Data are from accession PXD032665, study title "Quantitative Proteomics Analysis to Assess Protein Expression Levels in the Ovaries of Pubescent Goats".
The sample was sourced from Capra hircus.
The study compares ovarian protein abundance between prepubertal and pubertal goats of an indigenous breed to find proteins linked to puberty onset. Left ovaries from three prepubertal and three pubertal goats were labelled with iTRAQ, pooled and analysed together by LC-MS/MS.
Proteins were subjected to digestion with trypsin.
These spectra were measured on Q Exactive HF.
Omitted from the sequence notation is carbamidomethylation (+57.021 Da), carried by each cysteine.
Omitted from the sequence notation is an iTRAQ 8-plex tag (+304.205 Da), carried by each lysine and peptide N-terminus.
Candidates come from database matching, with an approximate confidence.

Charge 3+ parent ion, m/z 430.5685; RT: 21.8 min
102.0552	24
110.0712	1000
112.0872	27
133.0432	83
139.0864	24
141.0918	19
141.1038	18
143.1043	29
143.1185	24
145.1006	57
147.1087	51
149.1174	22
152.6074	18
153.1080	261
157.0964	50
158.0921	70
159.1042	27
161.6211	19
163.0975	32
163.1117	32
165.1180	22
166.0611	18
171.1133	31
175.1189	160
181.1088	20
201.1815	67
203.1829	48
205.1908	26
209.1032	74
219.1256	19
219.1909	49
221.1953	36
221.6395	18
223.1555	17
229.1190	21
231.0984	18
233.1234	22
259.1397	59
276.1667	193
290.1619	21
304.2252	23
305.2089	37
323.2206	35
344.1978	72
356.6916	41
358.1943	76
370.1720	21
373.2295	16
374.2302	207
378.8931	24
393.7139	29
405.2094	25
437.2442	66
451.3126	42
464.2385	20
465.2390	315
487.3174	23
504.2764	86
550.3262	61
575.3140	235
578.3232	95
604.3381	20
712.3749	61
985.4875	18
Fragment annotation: y1 (175.1189), y2 (276.1667), y3 (405.2094), y4 (504.2764), y5 (575.3140), y6 (712.3749), y6++ (356.6916), b1 (465.2390), b2 (578.3232), b3++ (358.1943), b4++ (393.7139), y1-NH3 (158.0921), y2-NH3 (259.1397), a1 (437.2442), a2 (550.3262), int(AV-CO) (143.1185), int(AV) (171.1133), int(HA-CO) (181.1088), int(HA) (209.1032), int(VE) (229.1190), int(ET) (231.0984), Imm-E (102.0552), Imm-H (110.0712), Imm-R-NH3 (112.0872), Imm-C(cam) (133.0432)
Best match: CIHAVETR, 99%
PTMs: only the fixed ones
Calculated monoisotopic mass: 1288.6865 Da
Precursor mass error: -2.2 ppm
Share of listed intensity explained: 65%
Precursor neutral mass: 1288.684 Da
Residues the ladder does not order: none